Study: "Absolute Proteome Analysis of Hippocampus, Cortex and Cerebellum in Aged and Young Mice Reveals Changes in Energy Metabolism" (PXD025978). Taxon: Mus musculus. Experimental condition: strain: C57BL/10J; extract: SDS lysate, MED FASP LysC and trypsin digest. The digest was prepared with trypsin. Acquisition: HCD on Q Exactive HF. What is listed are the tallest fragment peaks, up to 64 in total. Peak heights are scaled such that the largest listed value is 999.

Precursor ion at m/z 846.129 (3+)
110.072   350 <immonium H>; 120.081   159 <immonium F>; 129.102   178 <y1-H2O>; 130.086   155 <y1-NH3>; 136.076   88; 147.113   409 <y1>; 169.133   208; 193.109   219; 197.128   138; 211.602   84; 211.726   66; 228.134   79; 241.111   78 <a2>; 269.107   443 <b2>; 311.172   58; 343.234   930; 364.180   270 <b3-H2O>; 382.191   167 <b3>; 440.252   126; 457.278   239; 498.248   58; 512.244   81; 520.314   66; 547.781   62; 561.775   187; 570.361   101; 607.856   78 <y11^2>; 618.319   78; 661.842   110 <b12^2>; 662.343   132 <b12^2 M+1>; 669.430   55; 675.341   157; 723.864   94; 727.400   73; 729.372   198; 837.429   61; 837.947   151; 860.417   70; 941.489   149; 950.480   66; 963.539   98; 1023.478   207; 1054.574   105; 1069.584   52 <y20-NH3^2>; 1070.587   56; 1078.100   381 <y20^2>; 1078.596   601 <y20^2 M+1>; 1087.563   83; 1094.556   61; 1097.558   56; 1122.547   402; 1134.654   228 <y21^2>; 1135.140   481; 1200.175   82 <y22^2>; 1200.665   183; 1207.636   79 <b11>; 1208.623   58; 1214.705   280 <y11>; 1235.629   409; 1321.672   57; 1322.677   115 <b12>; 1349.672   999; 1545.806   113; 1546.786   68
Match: HMLPTVLRMAGDPVANVRFNVAK (prob. 90%)
Modified residues: none
Calculated mass: 2535.3566 Da
Intensity explained: 37%
Species: Mus musculus
Precursor neutral mass: 2535.365 Da
Residues whose order the peaks leave open: P4-G11, P13-A22
Another precursor seems to contribute: MGVGRLDMYVLNPVK [z=2] - y3 343.234, y4 457.278, y5 570.361, y6 669.430, b7 729.372, b8 860.417, y8 963.539, b9 1023.478, b10 1122.547, b11 1235.629, b12 1349.672, b14 1545.806